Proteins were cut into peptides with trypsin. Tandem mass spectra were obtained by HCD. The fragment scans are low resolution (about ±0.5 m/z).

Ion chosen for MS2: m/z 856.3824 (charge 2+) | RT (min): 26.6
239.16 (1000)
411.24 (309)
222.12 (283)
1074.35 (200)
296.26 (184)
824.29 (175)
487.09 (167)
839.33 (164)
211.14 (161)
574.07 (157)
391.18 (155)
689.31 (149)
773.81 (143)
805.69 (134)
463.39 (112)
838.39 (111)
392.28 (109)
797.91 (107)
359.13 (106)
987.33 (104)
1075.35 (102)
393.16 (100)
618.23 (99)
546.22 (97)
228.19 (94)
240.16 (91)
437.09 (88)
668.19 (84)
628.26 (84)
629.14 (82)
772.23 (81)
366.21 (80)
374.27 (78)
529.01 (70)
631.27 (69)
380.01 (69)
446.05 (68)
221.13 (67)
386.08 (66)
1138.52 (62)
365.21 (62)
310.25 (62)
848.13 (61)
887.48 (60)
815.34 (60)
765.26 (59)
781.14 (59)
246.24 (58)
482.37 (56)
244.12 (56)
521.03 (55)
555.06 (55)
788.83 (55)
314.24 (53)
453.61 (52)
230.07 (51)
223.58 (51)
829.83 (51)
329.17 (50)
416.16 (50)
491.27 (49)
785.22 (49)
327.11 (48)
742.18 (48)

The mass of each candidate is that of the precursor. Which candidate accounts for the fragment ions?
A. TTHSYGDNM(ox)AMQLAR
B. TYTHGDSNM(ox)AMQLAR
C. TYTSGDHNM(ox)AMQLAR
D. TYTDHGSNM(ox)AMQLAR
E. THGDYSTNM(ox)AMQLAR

Option: E; peptide: THGDYSTNM(ox)AMQLAR.

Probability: 98%
Identified fragments: y2 246.24, y3 359.13, y4 487.09, y5 618.23, y6 689.31, y10 1138.52, y14^2+ 805.69, b2 239.16, b3 296.26, b4 411.24, b5 574.07, y2-18 228.19, b2-18 221.13, a2 211.14, a5 546.22